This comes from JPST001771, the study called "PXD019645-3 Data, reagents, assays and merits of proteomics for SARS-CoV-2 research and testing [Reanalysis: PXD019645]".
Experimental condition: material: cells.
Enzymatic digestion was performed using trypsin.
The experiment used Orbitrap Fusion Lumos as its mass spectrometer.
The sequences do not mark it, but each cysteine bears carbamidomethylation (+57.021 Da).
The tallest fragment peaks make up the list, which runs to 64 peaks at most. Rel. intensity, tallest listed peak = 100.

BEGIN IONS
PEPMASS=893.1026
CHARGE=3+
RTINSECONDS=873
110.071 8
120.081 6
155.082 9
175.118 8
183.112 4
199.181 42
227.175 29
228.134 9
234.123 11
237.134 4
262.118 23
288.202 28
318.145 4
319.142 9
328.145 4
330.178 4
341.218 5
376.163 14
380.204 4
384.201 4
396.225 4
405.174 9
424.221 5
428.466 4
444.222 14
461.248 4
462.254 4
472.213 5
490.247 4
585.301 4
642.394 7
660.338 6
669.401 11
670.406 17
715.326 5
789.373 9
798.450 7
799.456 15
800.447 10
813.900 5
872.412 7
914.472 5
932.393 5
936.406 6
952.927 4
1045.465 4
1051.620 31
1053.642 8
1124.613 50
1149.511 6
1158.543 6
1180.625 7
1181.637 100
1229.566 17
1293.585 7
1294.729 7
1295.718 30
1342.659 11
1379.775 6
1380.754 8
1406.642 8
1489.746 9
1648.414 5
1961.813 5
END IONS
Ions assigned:
110.071 immonium H
120.081 immonium F
175.118 y1
199.181 a2
227.175 b2
288.202 y2
319.142 internal NGF
341.218 internal LLN
384.201 internal VHF
660.338 y5
789.373 y6
872.412 y7-CH4SO
936.406 y7
952.927 y16^2
1149.511 y9
1229.566 y11-CH4SO
1293.585 y11
1342.659 y12-CH4SO
1406.642 y12
Call: LLLNGFDDVHFLGSNVM(+15.99)EEQDLR - probable, 90%
Precursor error: +0.2 ppm
Intensity explained: 30%